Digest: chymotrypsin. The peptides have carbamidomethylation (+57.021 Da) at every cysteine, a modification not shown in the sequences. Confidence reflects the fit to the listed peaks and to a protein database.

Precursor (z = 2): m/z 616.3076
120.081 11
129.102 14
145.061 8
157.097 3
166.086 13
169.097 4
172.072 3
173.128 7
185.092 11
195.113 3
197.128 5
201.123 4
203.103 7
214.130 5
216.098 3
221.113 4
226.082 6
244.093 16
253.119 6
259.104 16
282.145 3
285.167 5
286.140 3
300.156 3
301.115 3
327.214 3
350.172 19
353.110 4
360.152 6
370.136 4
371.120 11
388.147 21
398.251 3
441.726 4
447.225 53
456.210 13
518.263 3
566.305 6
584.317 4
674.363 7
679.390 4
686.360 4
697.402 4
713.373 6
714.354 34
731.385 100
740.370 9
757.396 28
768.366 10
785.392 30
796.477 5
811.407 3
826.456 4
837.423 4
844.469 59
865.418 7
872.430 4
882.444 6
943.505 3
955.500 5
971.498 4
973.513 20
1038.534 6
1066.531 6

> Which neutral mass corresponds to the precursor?
The value is 1230.601 Da, the product of (m/z − 1.00728) and 2.

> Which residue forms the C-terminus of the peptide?
Phenylalanine (F).

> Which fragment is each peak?
166.086 y1 | 253.119 y2 | 350.172 y3 | 447.225 y4 | 518.263 y5 | 674.363 y6 | 731.385 y7 | 844.469 y8 | 973.513 y9 | 145.061 b2 | 259.104 b3 | 388.147 b4 | 714.354 b7 | 785.392 b8 | 882.444 b9 | 441.726 b9^2+ | 1066.531 b11 | 713.373 y7-18 | 826.456 y8-18 | 955.500 y9-18 | 370.136 b4-18 | 371.120 b4-17 | 768.366 b8-17 | 865.418 b9-17 | 360.152 a4 | 686.360 a7 | 757.396 a8 | 1038.534 a11 | 157.097 internal PS-28 | 169.097 internal AP | 172.072 internal GN | 185.092 internal PS | 195.113 internal PP | 214.130 internal GR | 216.098 internal NE-28 | 226.082 internal NE-18 | 244.093 internal NE | 282.145 internal PPS | 285.167 internal GRA | 300.156 internal EIG | 301.115 internal GNE | 327.214 internal IGR | 398.251 internal IGRA | 120.081 immonium F

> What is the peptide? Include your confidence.
1. SGNEIGRAPPSF (0.99)